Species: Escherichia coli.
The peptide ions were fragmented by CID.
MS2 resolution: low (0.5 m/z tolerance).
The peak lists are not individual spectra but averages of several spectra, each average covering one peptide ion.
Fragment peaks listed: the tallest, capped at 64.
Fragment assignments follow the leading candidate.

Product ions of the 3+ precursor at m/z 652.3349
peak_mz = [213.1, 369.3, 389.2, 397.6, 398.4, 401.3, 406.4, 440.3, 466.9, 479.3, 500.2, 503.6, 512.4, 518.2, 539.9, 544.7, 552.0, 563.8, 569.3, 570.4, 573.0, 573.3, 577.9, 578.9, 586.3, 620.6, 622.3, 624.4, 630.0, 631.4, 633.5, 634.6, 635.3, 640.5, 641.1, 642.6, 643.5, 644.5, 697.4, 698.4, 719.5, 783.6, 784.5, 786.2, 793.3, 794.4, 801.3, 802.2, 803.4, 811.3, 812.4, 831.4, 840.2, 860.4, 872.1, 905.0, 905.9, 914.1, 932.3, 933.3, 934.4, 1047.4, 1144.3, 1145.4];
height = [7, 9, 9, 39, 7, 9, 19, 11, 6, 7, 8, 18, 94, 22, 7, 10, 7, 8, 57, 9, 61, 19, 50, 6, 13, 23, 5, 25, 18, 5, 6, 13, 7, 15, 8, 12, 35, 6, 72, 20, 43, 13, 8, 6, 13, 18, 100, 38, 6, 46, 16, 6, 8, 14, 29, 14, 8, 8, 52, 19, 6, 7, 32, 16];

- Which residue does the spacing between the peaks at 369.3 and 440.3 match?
  With a residue mass of 71.0, alanine (A) matches the gap of 71.0.

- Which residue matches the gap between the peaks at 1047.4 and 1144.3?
  The gap comes to 96.9. The residue that fits is proline (P), residue mass 97.1.

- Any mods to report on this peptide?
  No modifications to list.

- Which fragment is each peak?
    369.3 b3
  389.2 y3
  401.3 y7²⁺
  406.4 b7²⁺
  440.3 b4
  466.9 y8²⁺
  512.4 b9²⁺
  518.2 y4
  563.8 y10-H2O²⁺
  569.3 b5
  570.4 b5 isotope
  573.0 y10²⁺
  577.9 b10²⁺
  630.0 y11²⁺
  697.4 b6
  698.4 b6 isotope
  719.5 b13²⁺
  793.3 b7-H2O
  801.3 y7
  802.2 y7 isotope
  811.3 b7
  812.4 b7 isotope
  831.4 b15-H2O²⁺
  840.2 b15²⁺
  905.0 b16²⁺
  932.3 y8
  933.3 y8 isotope
  1047.4 y9
  1144.3 y10
  1145.4 y10 isotope

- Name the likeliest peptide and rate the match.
  RLVAEKNPDMPADELEK, secure, 99%

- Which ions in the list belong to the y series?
  y3, y4, y7, y8, y9, y10 and y11.

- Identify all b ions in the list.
  b3, b4, b5, b6, b7, b9, b10, b13, b15 and b16.

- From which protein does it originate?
  Arginine--tRNA ligase (argS, P11875), residues 403 to 419.